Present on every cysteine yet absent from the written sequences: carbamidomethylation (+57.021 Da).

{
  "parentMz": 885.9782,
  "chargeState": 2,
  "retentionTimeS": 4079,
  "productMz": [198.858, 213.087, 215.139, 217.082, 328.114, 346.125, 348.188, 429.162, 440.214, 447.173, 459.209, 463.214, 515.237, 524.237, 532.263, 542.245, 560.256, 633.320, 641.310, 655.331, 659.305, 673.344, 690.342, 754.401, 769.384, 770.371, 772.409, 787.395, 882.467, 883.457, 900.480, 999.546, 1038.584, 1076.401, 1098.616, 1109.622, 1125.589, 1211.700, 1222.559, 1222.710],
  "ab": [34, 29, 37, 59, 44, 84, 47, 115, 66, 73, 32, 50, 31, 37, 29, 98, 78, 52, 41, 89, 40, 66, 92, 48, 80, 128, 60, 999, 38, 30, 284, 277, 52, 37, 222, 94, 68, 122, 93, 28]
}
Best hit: TDETLLVVLPGGLDNSK [99%]
Molecular formula: C77H131N19O28 | Calculated mass: 1769.9411 Da | Mass error: +0.4 ppm | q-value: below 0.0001 | Precursor neutral mass: 1769.942 Da
Matched peaks: 348.188 -> y3; 463.214 -> y4; 633.320 -> y6; 690.342 -> y7; 787.395 -> y8; 900.480 -> y9; 999.546 -> y10; 1098.616 -> y11; 1211.700 -> y12; 217.082 -> b2; 346.125 -> b3; 447.173 -> b4; 560.256 -> b5; 673.344 -> b6; 772.409 -> b7; 769.384 -> y8-H2O; 770.371 -> y8-NH3; 882.467 -> y9-H2O; 883.457 -> y9-NH3; 328.114 -> b3-H2O; 429.162 -> b4-H2O; 542.245 -> b5-H2O; 655.331 -> b6-H2O; 754.401 -> b7-H2O; 532.263 -> a5; 215.139 -> internal TL; 440.214 -> internal PGGLD; 459.209 -> internal DETL

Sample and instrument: enzyme=trypsin. Instrument of acquisition: Q Exactive.